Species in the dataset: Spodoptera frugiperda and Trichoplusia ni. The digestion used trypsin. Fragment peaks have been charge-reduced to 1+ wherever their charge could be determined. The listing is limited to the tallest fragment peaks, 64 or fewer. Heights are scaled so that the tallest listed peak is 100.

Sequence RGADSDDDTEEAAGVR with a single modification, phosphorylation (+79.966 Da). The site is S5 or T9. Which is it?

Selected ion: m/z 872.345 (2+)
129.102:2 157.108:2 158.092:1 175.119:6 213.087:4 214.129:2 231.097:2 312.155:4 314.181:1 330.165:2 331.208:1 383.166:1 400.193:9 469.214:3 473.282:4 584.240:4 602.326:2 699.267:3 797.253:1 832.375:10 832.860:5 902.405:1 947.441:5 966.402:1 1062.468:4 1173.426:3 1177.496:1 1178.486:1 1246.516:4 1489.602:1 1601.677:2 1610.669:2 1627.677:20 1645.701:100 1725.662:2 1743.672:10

The modification lies on S5, hence RGADS[Phospho]DDDTEEAAGVR. There is a fit between y9+ at 947.441, y10+ at 1062.468 and y11+ at 1177.496 and S5, and none between y9+ at 947.441, y10+ at 1062.468 and y11+ at 1177.496 and T9.

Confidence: near certain
Assignments: 157.108 y1-H2O+, 158.092 y1-NH3+, 175.119 y1+, 214.129 b2+, 314.181 y3-NH3+, 331.208 y3+, 383.166 b4-NH3+, 400.193 b4+, 469.214 b5-H3PO4+, 473.282 y5+, 584.240 b6-H3PO4+, 602.326 y6+, 699.267 b7-H3PO4+, 797.253 b7+, 947.441 y9+, 1062.468 y10+, 1173.426 b11-H3PO4+, 1177.496 y11+, 1246.516 y12-H3PO4+, 1489.602 y15-H3PO4+, 1743.672 prec+